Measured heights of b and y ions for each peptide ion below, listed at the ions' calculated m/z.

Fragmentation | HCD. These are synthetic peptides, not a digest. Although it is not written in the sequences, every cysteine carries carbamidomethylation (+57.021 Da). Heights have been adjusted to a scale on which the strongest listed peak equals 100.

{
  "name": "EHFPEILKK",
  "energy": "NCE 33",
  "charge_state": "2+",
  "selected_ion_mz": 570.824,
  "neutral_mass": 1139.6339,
  "m_z": [147.113,267.109,275.208,388.292,414.177,437.773,497.771,501.376,506.303,640.273,727.471,753.357,866.441,874.540,994.536],
  "height": [39.36,100.00,23.40,13.83,68.07,2.13,2.13,10.64,18.09,4.25,91.50,8.51,7.45,59.57,2.13],
  "label": ["y1","b2","y2","y3","b3","y7²⁺","b8²⁺","y4","y8²⁺","b5","y6","b6","b7","y7","b8"]
}

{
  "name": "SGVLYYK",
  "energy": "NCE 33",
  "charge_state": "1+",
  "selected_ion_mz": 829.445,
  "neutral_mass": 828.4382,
  "m_z": [145.061,147.113,244.129,310.176,357.213,473.239,520.277,586.324,683.340,685.392,742.413],
  "height": [1.00,18.01,100.00,54.00,52.00,50.00,23.00,20.00,3.00,3.00,2.00],
  "label": ["b2","y1","b3","y2","b4","y3","b5","y4","b6","y5","y6"]
}

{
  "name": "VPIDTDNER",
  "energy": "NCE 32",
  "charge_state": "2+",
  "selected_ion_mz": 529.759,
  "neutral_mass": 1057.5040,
  "m_z": [175.119,197.128,304.162,310.213,418.204,425.239,480.225,533.231,634.279,749.306,862.390,959.443],
  "height": [5.00,15.00,1.00,2.00,9.00,2.00,100.00,4.00,25.00,83.01,50.98,21.00],
  "label": ["y1","b2","y2","b3","y3","b4","y8²⁺","y4","y5","y6","y7","y8"]
}

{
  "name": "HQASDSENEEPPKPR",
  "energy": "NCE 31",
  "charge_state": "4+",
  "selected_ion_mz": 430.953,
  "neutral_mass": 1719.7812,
  "m_z": [175.119,249.163,266.125,272.172,297.690,313.630,337.162,400.267,424.194,426.732,483.754,497.319,539.221,548.275,591.791,594.372,626.253,723.415],
  "height": [12.00,7.00,35.01,30.00,81.01,2.00,21.00,2.00,12.00,7.00,34.01,31.01,33.01,10.00,4.00,100.00,18.01,14.00],
  "label": ["y1","y4²⁺","b2","y2","y5²⁺","b6²⁺","b3","y3","b4","y7²⁺","y8²⁺","y4","b5","y9²⁺","y10²⁺","y5","b6","y6"]
}

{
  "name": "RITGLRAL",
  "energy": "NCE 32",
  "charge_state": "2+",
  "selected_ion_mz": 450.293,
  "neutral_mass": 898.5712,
  "m_z": [132.102,203.139,270.192,349.227,371.240,384.746,428.262,472.324,529.346,541.346,630.393,743.477],
  "height": [36.01,33.01,12.00,77.00,17.00,15.00,56.98,5.00,18.01,52.98,100.00,75.98],
  "label": ["y1","y2","b2","b6²⁺","b3","b7²⁺","b4","y4","y5","b5","y6","y7"]
}

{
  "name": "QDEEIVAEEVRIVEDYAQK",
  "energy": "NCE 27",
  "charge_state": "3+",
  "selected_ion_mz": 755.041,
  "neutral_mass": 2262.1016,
  "m_z": [147.113,244.093,275.171,346.208,373.135,502.178,509.272,561.301,610.835,615.262,624.299,675.357,739.878,753.341,775.396,824.931,852.410,881.473,945.994,965.494,1010.515,1068.029],
  "height": [15.26,11.87,5.08,5.08,8.47,8.47,16.94,3.39,11.87,3.39,5.08,8.47,16.94,5.08,89.84,100.00,1.70,37.28,20.34,1.70,22.03,10.17],
  "label": ["y1","b2","y2","y3","b3","b4","y4","y9²⁺","y10²⁺","b5","y5","y11²⁺","y12²⁺","y6","y13²⁺","y14²⁺","y7","y15²⁺","y16²⁺","y8","y17²⁺","y18²⁺"]
}

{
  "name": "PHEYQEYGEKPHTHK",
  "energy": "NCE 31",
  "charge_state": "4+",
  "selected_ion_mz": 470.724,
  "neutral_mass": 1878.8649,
  "m_z": [147.113,235.119,264.116,284.172,310.169,328.145,364.162,366.189,374.217,385.219,392.667,438.738,467.249,499.225,522.278,527.225,548.780,578.594,613.302,619.331,655.283,747.426,784.326,876.469,933.490],
  "height": [15.00,81.98,4.00,15.00,4.00,12.00,41.99,9.00,14.00,12.00,7.00,4.00,100.00,9.00,5.00,37.01,85.99,3.00,30.00,64.99,32.01,7.00,30.00,3.00,7.00],
  "label": ["y1","b2","b4²⁺","y2","y5²⁺","b5²⁺","b3","y9³⁺","y6²⁺","y3","b6²⁺","y7²⁺","y8²⁺","b12³⁺","y4","b4","y9²⁺","b14³⁺","y10²⁺","y5","b5","y6","b6","y7","y8"]
}

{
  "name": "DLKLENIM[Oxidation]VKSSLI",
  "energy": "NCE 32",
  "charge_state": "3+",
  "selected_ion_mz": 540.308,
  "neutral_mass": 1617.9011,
  "m_z": [132.102,229.118,245.186,357.213,397.228,413.737,453.770,470.297,487.255,547.345,599.340,600.836,644.352,646.413,687.869,695.902,713.383,744.411,793.449,826.467,973.502,1072.571],
  "height": [100.00,8.00,7.00,5.00,1.00,2.00,5.00,17.00,4.00,14.00,18.01,1.00,10.00,22.00,13.00,7.00,36.01,4.00,22.00,17.00,7.00,12.00],
  "label": ["y1","b2","y2","b3","y7²⁺","b7²⁺","y8²⁺","b4","b8²⁺","y5","b5","b10²⁺","b11²⁺","y6","b12²⁺","y12²⁺","b6","b13²⁺","y7","b7","b8","b9"]
}

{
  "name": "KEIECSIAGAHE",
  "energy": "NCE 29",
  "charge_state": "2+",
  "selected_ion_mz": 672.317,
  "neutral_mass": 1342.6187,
  "m_z": [148.060,258.145,285.119,356.156,371.229,413.178,422.685,484.215,494.742,500.271,597.299,598.790,660.302,684.331,747.334,844.362,860.418,931.455,973.404,988.477,1059.514,1086.488,1215.531],
  "height": [2.00,17.00,100.00,14.00,26.00,37.01,1.00,40.99,2.00,12.00,10.00,41.99,6.00,20.00,5.00,29.00,8.00,8.00,28.00,6.00,35.01,37.01,18.01],
  "label": ["y1","b2","y2","y3","b3","y4","y8²⁺","y5","b9²⁺","b4","y6","b11²⁺","b5","y7","b6","y8","b7","b8","y9","b9","b10","y10","y11"]
}

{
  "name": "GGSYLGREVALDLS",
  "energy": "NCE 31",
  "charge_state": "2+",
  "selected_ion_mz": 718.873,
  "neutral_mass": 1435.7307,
  "m_z": [106.050,202.082,219.134,334.161,365.146,410.701,447.245,460.235,478.230,480.261,495.754,552.296,609.809,820.395,919.463,959.516,990.500,1072.600,1103.584,1218.611],
  "height": [2.00,5.00,24.00,4.00,7.00,1.00,2.00,11.00,5.00,2.00,11.00,5.00,7.00,13.00,34.01,18.01,43.99,5.00,31.01,100.00],
  "label": ["y1","b3","y2","y3","b4","b8²⁺","y4","b9²⁺","b5","y9²⁺","b10²⁺","b11²⁺","b12²⁺","b8","b9","y9","b10","y10","b11","b12"]
}

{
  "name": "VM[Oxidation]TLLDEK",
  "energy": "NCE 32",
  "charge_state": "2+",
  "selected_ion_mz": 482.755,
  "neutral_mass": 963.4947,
  "m_z": [147.113,247.111,276.155,348.159,391.182,433.220,461.243,504.266,617.350,689.354,718.398,865.434],
  "height": [31.42,32.86,57.13,14.28,32.86,5.71,4.28,35.72,24.28,2.86,100.00,25.71],
  "label": ["y1","b2","y2","b3","y3","y7²⁺","b4","y4","y5","b6","y6","y7"]
}

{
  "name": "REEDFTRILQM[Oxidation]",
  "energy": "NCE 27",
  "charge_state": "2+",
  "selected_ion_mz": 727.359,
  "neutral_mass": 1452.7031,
  "m_z": [166.053,286.151,294.112,407.196,415.194,467.723,520.280,524.265,530.221,580.807,644.836,677.289,777.429,778.337,924.497,1039.524,1168.567,1297.609],
  "height": [11.90,7.14,9.52,4.76,14.28,9.52,2.38,4.76,100.00,11.90,64.31,4.76,2.38,2.38,54.79,7.14,4.76,4.76],
  "label": ["y1","b2","y2","y3","b3","b7²⁺","y4","b8²⁺","b4","b9²⁺","b10²⁺","b5","y6","b6","y7","y8","y9","y10"]
}